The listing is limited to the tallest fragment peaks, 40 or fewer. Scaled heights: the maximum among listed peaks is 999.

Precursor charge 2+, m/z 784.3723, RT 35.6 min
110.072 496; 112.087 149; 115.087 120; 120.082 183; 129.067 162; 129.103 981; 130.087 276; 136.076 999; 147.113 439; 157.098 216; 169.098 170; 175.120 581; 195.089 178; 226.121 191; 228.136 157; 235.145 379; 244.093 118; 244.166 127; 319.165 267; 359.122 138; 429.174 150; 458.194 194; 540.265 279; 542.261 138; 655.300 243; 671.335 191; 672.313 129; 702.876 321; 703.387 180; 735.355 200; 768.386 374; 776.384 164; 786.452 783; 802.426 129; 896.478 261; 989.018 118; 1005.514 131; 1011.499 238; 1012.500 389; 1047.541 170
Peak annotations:
- y1, 175.120
- y4, 540.265
- y5, 655.300
- y6, 768.386
- y7, 896.478
- y8, 1011.499
- b2, 157.098
- b3, 228.136
- b5, 458.194
- a2, 129.103
- int GA, 129.067
- int GAD, 244.093
- int GADD, 359.122
- immonium R-NH3, 112.087
- immonium Y, 136.076
ID: VGADDVDKIDMAYR 0.99
Modifications: none
Formula: C66H106N18O24S
Precursor mass error: -3.0 ppm
Share of listed intensity explained: 46%
Measured neutral mass: 1566.730 Da
Order taken from the database: V1-G2, M11-Y13

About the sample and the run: The enzyme used for digestion was trypsin. Fragmented using HCD.